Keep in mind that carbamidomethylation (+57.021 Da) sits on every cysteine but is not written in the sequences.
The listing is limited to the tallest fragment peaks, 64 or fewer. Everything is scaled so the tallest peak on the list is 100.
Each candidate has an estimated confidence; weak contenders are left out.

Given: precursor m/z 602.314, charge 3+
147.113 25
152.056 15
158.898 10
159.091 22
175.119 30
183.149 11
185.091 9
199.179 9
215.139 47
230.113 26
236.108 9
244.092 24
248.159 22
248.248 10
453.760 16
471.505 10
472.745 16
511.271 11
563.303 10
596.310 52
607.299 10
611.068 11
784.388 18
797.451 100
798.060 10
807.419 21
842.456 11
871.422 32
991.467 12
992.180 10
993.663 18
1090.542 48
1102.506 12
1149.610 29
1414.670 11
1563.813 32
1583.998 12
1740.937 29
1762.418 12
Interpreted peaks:
mz,ion
147.113,y1
215.139,a2
248.159,y2
511.271,b9^2
596.310,prec-18^3
784.388,y6
797.451,b7
807.419,y7-64
871.422,y7
Best match: EIGRDLLHSFLEM(+15.99)TK
Certainty: 90%
Other contenders: none found
Molecular formula: C79H129N21O25S
Share of listed intensity explained: 40%
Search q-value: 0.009
From protein: Cytosolic carboxypeptidase 1 (ccpp-1, O76373)
Taxon: Caenorhabditis elegans
Neutral mass: 1803.920 Da

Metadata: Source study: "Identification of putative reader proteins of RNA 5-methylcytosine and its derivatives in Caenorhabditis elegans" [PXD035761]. The sample derives from Caenorhabditis elegans. Recorded for this sample: material: whole worm lysate, RNA bait pulldown; time: gravid adult; medium: NGM plates with E. coli HB101. Proteins were proteolysed with trypsin. MS used: Q Exactive. Multiply charged fragments may be listed at their singly charged m/z, since the data were charge-deconvoluted.